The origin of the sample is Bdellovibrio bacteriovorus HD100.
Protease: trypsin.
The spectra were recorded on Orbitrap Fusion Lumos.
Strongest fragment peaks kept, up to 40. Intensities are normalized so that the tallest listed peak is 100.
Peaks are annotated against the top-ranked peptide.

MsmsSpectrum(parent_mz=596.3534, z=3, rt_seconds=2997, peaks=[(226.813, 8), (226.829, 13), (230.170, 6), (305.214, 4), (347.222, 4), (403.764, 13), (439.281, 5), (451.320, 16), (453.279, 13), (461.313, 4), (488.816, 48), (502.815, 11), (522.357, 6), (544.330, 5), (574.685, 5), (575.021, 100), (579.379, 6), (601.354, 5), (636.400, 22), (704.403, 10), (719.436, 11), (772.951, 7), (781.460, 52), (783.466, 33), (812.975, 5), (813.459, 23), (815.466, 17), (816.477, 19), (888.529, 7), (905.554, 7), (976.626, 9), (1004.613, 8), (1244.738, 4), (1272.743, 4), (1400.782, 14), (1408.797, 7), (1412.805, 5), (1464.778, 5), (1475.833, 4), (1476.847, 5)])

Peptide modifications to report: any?
Yes. To be listed: a TMTpro tag on the N-terminus, oxidation on M7 and a TMTpro tag on K11.

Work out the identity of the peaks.
| m/z | ion |
|---|---|
| 305.21 | tag ion |
| 451.32 | y1 |
| 453.28 | b5^2 |
| 461.31 | b1 |
| 502.82 | b6^2 |
| 522.36 | y2 |
| 575.02 | parent-64^3 |
| 579.38 | y3 |
| 636.40 | y4 |
| 704.40 | b3-17 |
| 719.44 | y5-64 |
| 888.53 | b5-17 |
| 905.55 | b5 |
| 976.63 | a6 |
| 1004.61 | b6 |
| 1272.74 | b10-64 |

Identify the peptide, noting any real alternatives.
[+304.2071]-RPYIAVM[+15.9949]GGAK[+304.2071] [high]